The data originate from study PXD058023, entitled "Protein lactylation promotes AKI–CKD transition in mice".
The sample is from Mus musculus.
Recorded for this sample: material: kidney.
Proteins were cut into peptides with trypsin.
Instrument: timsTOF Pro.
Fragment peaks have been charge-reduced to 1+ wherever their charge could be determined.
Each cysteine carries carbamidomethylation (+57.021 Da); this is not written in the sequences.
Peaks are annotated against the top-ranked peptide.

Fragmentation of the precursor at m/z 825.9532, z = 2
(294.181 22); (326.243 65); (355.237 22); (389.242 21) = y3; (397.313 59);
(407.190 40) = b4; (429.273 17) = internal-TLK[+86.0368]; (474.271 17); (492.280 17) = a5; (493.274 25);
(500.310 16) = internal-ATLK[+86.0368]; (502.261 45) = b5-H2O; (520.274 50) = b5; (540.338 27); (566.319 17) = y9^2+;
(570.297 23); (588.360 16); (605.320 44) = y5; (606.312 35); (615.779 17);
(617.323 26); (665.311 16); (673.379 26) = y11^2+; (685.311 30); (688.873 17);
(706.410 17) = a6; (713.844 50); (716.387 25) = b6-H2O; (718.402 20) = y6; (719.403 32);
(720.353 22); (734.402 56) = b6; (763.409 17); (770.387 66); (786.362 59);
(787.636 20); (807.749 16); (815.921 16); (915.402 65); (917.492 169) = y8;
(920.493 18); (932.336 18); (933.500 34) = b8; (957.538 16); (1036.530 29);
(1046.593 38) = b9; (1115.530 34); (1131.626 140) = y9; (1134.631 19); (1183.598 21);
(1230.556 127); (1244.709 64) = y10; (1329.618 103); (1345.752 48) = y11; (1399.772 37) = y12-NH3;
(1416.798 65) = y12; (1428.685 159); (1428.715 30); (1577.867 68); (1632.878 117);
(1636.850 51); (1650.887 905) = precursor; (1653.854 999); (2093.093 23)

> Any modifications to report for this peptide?
Yes, it is modified: hydroxyisobutyrylation on K6.

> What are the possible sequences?
AYATLK[+86.0368]QALSEEIK
Posterior probability: 90%

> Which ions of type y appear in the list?
y3, y5, y6, y8, y9, y10, y11 and y12.

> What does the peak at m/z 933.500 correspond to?
The m/z 933.500 peak is b8, meaning the first 8 residues (AYATLKQA), charge 1+.